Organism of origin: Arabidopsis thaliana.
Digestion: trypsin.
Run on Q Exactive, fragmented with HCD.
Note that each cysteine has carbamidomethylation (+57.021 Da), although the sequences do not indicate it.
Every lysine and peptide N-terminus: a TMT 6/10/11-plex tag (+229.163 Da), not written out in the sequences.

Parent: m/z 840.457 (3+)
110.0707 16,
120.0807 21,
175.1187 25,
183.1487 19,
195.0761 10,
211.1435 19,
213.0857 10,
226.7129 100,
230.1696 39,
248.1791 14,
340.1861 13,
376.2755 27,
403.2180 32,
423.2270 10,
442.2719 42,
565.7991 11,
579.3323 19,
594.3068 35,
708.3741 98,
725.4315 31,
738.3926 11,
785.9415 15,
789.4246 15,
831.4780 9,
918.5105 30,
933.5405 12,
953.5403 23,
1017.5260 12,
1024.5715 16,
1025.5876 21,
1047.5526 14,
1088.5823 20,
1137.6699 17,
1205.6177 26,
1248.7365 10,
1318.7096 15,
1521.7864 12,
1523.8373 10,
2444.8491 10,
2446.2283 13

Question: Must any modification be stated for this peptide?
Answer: Yes, it bears deamidation on Q7 and oxidation on M16.

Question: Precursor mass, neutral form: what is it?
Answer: First m/z − 1.00728, then × 3: 2518.349 Da.

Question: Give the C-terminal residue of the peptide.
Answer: R, arginine.

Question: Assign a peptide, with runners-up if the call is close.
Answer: SVYEPLQ[Deamidated]TGLIAIDSM[Oxidation]IPIGR (very high, 99%)

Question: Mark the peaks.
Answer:
m/z 175.12: y1
m/z 442.27: y4
m/z 789.42: y7
m/z 1017.53: y9
m/z 1088.58: y10
m/z 579.33: b3
m/z 708.37: b4
m/z 918.51: b6
m/z 1047.55: b7
m/z 1205.62: b9
m/z 1318.71: b10
m/z 725.43: y7-CH4SO
m/z 953.54: y9-CH4SO
m/z 1024.57: y10-CH4SO
m/z 1137.67: y11-CH4SO
m/z 340.19: int. EPL
m/z 230.17: whole tag